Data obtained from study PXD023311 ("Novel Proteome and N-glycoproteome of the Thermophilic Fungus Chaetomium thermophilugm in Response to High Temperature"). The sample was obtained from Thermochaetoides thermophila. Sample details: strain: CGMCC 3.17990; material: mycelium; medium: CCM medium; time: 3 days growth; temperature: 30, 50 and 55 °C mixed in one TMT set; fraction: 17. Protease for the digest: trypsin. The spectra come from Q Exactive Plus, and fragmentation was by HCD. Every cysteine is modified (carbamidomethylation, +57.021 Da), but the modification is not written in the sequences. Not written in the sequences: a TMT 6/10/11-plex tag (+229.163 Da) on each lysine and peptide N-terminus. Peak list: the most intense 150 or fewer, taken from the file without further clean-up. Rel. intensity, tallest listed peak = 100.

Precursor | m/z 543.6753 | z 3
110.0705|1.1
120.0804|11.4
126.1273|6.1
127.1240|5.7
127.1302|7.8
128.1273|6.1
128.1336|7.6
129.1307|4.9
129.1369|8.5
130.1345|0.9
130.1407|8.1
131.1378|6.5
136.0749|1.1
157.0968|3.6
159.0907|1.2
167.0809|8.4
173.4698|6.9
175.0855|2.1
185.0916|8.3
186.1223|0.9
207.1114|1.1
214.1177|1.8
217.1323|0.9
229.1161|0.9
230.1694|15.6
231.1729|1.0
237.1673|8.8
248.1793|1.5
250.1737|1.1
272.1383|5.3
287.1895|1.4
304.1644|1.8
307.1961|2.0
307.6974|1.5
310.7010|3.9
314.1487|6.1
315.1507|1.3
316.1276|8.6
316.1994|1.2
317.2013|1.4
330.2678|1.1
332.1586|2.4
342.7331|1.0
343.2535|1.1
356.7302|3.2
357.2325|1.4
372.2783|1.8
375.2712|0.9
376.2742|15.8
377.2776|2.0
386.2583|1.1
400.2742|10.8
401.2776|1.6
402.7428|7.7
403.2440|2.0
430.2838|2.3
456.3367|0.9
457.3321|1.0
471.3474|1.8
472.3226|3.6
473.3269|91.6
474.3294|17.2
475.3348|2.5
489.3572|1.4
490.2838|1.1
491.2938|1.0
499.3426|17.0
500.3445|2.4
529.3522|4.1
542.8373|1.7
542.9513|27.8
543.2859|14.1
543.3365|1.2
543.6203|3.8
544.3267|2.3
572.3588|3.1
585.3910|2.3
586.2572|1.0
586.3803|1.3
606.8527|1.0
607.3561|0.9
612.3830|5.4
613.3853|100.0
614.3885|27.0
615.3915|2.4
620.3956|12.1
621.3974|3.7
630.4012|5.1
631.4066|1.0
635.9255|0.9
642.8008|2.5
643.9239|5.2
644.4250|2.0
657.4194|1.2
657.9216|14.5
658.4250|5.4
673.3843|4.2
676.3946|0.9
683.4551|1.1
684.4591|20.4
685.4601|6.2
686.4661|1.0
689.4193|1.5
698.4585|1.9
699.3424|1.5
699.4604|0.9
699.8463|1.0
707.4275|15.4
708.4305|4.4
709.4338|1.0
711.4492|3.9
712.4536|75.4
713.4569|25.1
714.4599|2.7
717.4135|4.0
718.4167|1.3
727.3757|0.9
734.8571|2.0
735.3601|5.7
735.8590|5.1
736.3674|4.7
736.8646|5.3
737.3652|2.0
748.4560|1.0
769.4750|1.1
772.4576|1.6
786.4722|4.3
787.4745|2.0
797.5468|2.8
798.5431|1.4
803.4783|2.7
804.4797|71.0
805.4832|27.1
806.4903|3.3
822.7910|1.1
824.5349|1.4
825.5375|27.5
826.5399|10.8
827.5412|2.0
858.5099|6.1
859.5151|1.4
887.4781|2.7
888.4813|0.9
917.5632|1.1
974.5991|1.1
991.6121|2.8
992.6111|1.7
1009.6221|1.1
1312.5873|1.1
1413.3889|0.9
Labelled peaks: 613.3853 -> b4, 473.3269 -> y2, 712.4536 -> b5, 804.4797 -> y5, 825.5375 -> b6, 805.4832 -> y5 13C, 614.3885 -> b4 13C, 713.4569 -> b5 13C, 684.4591 -> a5, 474.3294 -> y2 13C, 499.3426 -> b3, 376.2742 -> y1, 230.1694 -> cleaved tag, 707.4275 -> y4, 620.3956 -> y3, 120.0804 -> immonium F, 400.2742 -> b2, 826.5399 -> b6 13C, 237.1673 -> y2^2+, 129.1369 -> reporter ion, 167.0809 -> int(PS-H2O), 185.0916 -> int(PS), 130.1407 -> reporter ion, 127.1302 -> reporter ion, 402.7428 -> y5^2+, 128.1336 -> reporter ion, 131.1378 -> reporter ion, 685.4601 -> a5 13C, 128.1273 -> reporter ion, 314.1487 -> int(PSF-H2O), 126.1273 -> reporter ion, 127.1240 -> reporter ion, 129.1307 -> reporter ion, 708.4305 -> y4 13C, 786.4722 -> y5-H2O, 310.7010 -> y3^2+, 621.3974 -> y3 13C, 157.0968 -> int(PS-CO), 806.4903 -> y5 13C2, 991.6121 -> b8-H2O, 797.5468 -> a6, 714.4599 -> b5 13C2, 475.3348 -> y2 13C2, 500.3445 -> b3 13C, 332.1586 -> int(PSF), 615.3915 -> b4 13C2, 585.3910 -> a4, 827.5412 -> b6 13C2, 403.2440 -> y5^2+ 13C, 377.2776 -> y1 13C, 787.4745 -> y5-H2O 13C, 471.3474 -> a3, 214.1177 -> int(VN), 372.2783 -> a2, 992.6111 -> b8-H2O 13C, 401.2776 -> b2 13C, 689.4193 -> y4-H2O, 287.1895 -> b1, 798.5431 -> a6 13C, 315.1507 -> int(PSF-H2O) 13C, 1009.6221 -> b8, 917.5632 -> y6, 686.4661 -> a5 13C2, 231.1729 -> cleaved tag 13C, 709.4338 -> y4 13C2, 186.1223 -> int(VN-CO), 130.1345 -> reporter ion
Best match: GLVNVLPSFPK
Estimated confidence: 0.99
Modified residues: only the fixed ones | Elemental formula: C72[13C]8H131N15[15N]2O18 | Cleavages seen: 10 of 10 | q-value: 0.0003 | Protein: Protein kinase domain-containing protein (CTHT_0042880, G0SAN2) | Location: 378-388 | Protein's organism: Chaetomium thermophilum | Order not fixed by the main ion series: none